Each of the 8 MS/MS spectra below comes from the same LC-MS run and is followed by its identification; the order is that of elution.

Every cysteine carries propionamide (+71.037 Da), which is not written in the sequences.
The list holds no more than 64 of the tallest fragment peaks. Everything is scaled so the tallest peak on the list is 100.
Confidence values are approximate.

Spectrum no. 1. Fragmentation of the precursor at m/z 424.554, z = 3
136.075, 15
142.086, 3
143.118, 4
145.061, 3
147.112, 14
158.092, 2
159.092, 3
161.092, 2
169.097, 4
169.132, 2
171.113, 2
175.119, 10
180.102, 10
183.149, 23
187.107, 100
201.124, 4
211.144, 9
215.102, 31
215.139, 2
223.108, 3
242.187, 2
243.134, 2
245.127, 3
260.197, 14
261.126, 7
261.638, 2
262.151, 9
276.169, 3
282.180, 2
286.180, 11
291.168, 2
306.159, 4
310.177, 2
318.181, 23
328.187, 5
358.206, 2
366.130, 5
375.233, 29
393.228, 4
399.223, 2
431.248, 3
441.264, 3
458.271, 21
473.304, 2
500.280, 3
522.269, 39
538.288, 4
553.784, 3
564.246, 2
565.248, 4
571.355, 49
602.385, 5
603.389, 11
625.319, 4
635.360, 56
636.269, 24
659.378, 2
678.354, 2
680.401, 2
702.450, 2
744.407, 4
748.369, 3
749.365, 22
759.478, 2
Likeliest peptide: FKLEESYDLK - 90%
Fragment annotation: 147.11 y1; 260.20 y2; 538.29 y4; 625.32 y5; 276.17 b2; 242.19 y2-18; 553.78 y9-18^2+; 136.08 imm. Y

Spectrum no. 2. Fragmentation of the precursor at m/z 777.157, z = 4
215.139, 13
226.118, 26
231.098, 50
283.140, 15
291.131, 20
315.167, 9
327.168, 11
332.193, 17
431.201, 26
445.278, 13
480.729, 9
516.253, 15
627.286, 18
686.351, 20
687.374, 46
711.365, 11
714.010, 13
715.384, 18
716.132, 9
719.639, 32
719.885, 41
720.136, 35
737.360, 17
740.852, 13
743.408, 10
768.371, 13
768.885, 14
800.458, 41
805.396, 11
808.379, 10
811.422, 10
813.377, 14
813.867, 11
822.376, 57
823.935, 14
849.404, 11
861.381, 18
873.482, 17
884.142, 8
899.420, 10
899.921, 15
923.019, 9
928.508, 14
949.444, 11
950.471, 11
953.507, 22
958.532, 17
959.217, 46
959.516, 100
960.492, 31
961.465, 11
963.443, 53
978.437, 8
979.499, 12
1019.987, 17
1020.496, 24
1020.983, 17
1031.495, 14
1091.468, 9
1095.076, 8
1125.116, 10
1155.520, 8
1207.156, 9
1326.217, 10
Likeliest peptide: TEPQTHYYAVAVVKKNSNFQLNQLQGK - 90%
Fragment annotation: 332.19 y3; 445.28 y4; 687.37 y6; 800.46 y7; 928.51 y8; 873.48 y15^2+; 923.02 y16^2+; 958.53 y17^2+; 1125.12 y20^2+; 884.14 y23^3+; 231.10 b2; 1091.47 b9; 315.17 y3-17; 950.47 b17-17^2+; 627.29 int(PQTHY)

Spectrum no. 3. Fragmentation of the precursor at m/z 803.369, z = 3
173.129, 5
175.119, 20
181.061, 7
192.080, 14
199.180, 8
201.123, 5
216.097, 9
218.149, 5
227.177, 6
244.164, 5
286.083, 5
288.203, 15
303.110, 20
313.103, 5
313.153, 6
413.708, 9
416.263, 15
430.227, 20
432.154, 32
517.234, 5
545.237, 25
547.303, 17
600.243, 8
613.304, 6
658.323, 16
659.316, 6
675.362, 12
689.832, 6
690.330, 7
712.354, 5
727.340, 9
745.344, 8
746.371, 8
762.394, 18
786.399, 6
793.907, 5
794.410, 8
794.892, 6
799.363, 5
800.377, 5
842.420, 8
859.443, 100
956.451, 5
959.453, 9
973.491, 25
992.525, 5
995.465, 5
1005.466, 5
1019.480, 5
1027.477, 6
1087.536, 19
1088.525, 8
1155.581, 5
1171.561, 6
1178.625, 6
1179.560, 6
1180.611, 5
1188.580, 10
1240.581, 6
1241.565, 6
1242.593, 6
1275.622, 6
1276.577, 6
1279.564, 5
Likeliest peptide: CQEILSVDCSTNNPSQMQLR - 99%
Fragment annotation: 175.12 y1; 288.20 y2; 416.26 y3; 547.30 y4; 675.36 y5; 762.39 y6; 859.44 y7; 430.23 y7^2+; 973.49 y8; 1087.54 y9; 1188.58 y10; 1275.62 y11; 303.11 b2; 432.15 b3; 545.24 b4; 658.32 b5; 959.45 b8; 842.42 y7-17; 1171.56 y10-17; 286.08 b2-17; 727.34 b6-18; 173.13 int(LS-28); 199.18 int(IL-28); 201.12 int(LS); 216.10 int(TN); 227.18 int(IL); 313.15 int(PSQ)

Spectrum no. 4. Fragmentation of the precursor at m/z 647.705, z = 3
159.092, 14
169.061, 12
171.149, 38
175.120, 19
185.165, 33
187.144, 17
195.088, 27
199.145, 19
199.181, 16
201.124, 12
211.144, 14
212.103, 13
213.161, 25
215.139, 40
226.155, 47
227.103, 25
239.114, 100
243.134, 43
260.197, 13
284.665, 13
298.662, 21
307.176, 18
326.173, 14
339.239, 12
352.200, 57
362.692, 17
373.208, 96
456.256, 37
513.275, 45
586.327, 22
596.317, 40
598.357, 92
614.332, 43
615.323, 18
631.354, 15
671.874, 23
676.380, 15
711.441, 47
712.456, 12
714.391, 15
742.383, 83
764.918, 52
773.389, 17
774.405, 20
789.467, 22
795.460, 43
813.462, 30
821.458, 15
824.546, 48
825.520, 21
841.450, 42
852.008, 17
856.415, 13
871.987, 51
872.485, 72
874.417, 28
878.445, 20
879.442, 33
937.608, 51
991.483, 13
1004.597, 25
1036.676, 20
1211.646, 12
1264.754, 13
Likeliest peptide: THIPEVFLSKILDSTLK - 90%
Fragment annotation: 260.20 y2; 676.38 y6; 789.47 y7; 1004.60 y9; 1264.75 y11; 795.46 y14^2+; 852.01 y15^2+; 239.11 b2; 352.20 b3; 841.45 b15^2+
Probably mixed in: RVAEGTQVLELPFKGDDITMVLILPKPEK [z=5] - 373.21 y3; 456.26 b4; 513.28 b5; 598.36 y5; 711.44 y6; 742.38 b7; 937.61 y8; 1036.68 y9

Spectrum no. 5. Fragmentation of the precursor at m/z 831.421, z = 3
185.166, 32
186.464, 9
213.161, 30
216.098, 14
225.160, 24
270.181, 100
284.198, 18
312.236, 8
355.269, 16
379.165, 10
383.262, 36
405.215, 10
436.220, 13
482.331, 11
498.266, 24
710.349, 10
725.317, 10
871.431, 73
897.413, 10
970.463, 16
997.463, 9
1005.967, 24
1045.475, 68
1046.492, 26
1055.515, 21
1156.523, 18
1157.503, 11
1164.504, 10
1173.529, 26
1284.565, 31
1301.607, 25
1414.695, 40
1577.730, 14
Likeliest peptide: GLVLVAFSQYLQQCPFEDHVK - 90%
Fragment annotation: 498.27 y4; 871.43 y7; 436.22 y7^2+; 1045.48 y8; 1173.53 y9; 1301.61 y10; 1414.70 y11; 1577.73 y12; 970.46 y15^2+; 1005.97 y16^2+; 1055.52 y17^2+; 270.18 b3; 383.26 b4; 482.33 b5; 1156.52 y9-17; 1284.57 y10-17; 997.46 y16-17^2+; 1046.49 y17-18^2+; 355.27 a4; 185.17 int(LV-28); 213.16 int(LV); 216.10 int(SQ); 284.20 int(LVA); 405.22 int(QYL)

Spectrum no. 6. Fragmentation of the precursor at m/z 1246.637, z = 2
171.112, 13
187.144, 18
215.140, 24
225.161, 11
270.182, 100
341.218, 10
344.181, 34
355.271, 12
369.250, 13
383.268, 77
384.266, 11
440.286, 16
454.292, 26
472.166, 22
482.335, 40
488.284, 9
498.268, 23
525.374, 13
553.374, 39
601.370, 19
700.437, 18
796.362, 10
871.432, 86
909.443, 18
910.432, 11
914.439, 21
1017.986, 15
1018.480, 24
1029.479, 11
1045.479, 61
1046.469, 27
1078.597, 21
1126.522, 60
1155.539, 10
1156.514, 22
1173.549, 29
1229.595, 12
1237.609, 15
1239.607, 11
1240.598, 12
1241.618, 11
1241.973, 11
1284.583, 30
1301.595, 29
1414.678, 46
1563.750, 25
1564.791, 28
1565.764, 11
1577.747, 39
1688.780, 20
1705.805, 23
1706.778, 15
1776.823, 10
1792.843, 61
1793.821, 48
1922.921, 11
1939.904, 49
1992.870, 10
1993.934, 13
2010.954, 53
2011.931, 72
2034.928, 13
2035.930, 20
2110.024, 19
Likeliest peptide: GLVLVAFSQYLQQCPFEDHVK - 99%
Fragment annotation: 498.27 y4; 871.43 y7; 1045.48 y8; 1173.55 y9; 1301.60 y10; 1414.68 y11; 1577.75 y12; 1705.81 y13; 1792.84 y14; 1939.90 y15; 2010.95 y16; 171.11 b2; 270.18 b3; 383.27 b4; 482.34 b5; 553.37 b6; 700.44 b7; 1078.60 b10; 2110.02 b18; 1155.54 y9-18; 1156.51 y9-17; 1284.58 y10-17; 1688.78 y13-17; 1993.93 y16-17; 355.27 a4; 525.37 a6

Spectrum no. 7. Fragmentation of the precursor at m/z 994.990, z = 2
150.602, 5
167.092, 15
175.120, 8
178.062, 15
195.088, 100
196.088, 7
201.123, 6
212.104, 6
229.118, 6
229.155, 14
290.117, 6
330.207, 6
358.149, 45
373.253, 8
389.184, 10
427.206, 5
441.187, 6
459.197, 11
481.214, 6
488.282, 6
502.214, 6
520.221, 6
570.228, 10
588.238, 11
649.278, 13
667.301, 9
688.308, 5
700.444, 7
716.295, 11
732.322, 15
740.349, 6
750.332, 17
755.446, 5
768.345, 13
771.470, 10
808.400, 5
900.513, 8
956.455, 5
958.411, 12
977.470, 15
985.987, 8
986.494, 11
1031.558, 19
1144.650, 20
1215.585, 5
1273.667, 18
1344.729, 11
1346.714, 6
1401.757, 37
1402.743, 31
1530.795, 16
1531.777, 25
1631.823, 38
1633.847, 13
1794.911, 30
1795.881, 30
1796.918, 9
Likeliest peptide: GHYTEGAELMEAVLDVVR - 99%
Fragment annotation: 175.12 y1; 373.25 y3; 488.28 y4; 700.44 y6; 771.47 y7; 900.51 y8; 1031.56 y9; 1144.65 y10; 1273.67 y11; 1344.73 y12; 1401.76 y13; 1530.80 y14; 1631.82 y15; 1794.91 y16; 195.09 b2; 358.15 b3; 459.20 b4; 588.24 b5; 716.30 b7; 958.41 b9; 441.19 b4-18; 570.23 b5-18; 167.09 a2; 688.31 a7; 985.99 prec-18^2+; 986.49 prec-17^2+; 201.12 int(LD-28); 229.12 int(LD)

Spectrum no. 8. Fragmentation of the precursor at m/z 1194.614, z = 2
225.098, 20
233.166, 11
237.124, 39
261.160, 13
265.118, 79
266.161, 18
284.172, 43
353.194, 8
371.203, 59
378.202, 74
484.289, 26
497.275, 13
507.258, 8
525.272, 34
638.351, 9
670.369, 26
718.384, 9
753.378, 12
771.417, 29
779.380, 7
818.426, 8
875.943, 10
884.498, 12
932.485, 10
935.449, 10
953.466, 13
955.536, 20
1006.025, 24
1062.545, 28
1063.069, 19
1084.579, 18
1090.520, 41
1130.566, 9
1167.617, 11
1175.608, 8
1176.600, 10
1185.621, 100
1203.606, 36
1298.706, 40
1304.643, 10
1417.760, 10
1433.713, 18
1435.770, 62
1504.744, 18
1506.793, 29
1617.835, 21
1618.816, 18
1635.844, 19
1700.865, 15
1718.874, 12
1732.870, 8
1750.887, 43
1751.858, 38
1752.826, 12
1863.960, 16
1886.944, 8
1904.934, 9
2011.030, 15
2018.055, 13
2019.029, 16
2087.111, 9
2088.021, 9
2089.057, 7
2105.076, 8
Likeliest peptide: TYIFIDEAHITEALTWLSHK - 99%
Fragment annotation: 284.17 y2; 371.20 y3; 484.29 y4; 670.37 y5; 771.42 y6; 884.50 y7; 955.54 y8; 1084.58 y9; 1185.62 y10; 1298.71 y11; 1435.77 y12; 718.38 y12^2+; 1506.79 y13; 1635.84 y14; 818.43 y14^2+; 1750.89 y15; 875.94 y15^2+; 1863.96 y16; 932.49 y16^2+; 2011.03 y17; 1006.03 y17^2+; 1062.55 y18^2+; 265.12 b2; 378.20 b3; 525.27 b4; 638.35 b5; 753.38 b6; 953.47 b8; 1090.52 b9; 1203.61 b10; 1304.64 b11; 1433.71 b12; 1504.74 b13; 1617.84 b14; 1718.87 b15; 1904.93 b16; 2018.06 b17; 2105.08 b18; 266.16 y2-18; 353.19 y3-18; 1167.62 y10-18; 1417.76 y12-18; 1618.82 y14-17; 1732.87 y15-18; 507.26 b4-18; 935.45 b8-18; 1700.87 b15-18; 1886.94 b16-18; 237.12 a2; 497.28 a4; 1175.61 a10; 225.10 int(SH); 233.17 int(IF-28); 261.16 int(IF)

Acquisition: Protein cleavage by trypsin. The measurements used Orbitrap Exploris 240 as the mass spectrometer and HCD for fragmentation.